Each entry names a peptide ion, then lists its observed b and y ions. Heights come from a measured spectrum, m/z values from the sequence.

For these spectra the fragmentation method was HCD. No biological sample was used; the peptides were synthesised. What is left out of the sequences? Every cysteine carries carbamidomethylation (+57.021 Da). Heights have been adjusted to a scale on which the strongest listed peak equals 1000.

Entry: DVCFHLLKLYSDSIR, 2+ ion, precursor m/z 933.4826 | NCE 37
175.119, 409 (y1)
215.103, 172 (b2)
288.203, 84 (y2)
375.133, 653 (b3)
375.235, 903 (y3)
490.262, 70 (y4)
491.272, 15 (y8++)
522.202, 83 (b4)
577.294, 158 (y5)
659.261, 739 (b5)
672.885, 119 (y11++)
740.357, 410 (y6)
746.420, 41 (y12++)
772.345, 415 (b6)
826.435, 29 (y13++)
853.441, 614 (y7)
875.969, 24 (y14++)
885.429, 144 (b7)
981.536, 727 (y8)
1013.524, 27 (b8)
1094.620, 1000 (y9)
1126.608, 19 (b9)
1207.704, 701 (y10)
1344.763, 282 (y11)
1491.832, 91 (y12)

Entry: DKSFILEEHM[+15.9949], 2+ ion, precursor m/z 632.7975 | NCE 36
166.053, 318 (y1)
244.129, 916 (b2)
303.112, 1000 (y2)
331.161, 425 (b3)
417.224, 6 (b7++)
432.155, 286 (y3)
478.230, 150 (b4)
550.275, 37 (b9++)
561.197, 275 (y4)
575.284, 75 (y9++)
591.314, 105 (b5)
674.281, 459 (y5)
704.398, 34 (b6)
787.365, 236 (y6)
833.440, 26 (b7)
934.434, 167 (y7)
962.483, 24 (b8)
1021.466, 281 (y8)
1099.542, 17 (b9)

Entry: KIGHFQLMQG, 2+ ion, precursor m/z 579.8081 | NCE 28
204.098, 722 (y2)
242.186, 87 (b2)
335.138, 218 (y3)
356.200, 179 (b6++)
412.742, 507 (b7++)
436.267, 152 (b4)
478.263, 544 (b8++)
542.292, 669 (b9++)
576.281, 37 (y5)
711.394, 241 (b6)
824.478, 512 (b7)
917.430, 63 (y8)
955.518, 1000 (b8)

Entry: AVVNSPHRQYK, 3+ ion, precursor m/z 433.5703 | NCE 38
147.113, 496 (y1)
171.113, 352 (b2)
310.176, 213 (y2)
366.201, 254 (y5++)
414.727, 420 (y6++)
458.243, 246 (y7++)
594.336, 247 (y4)
731.395, 344 (y5)
828.448, 1000 (y6)
915.480, 412 (y7)
1029.522, 146 (y8)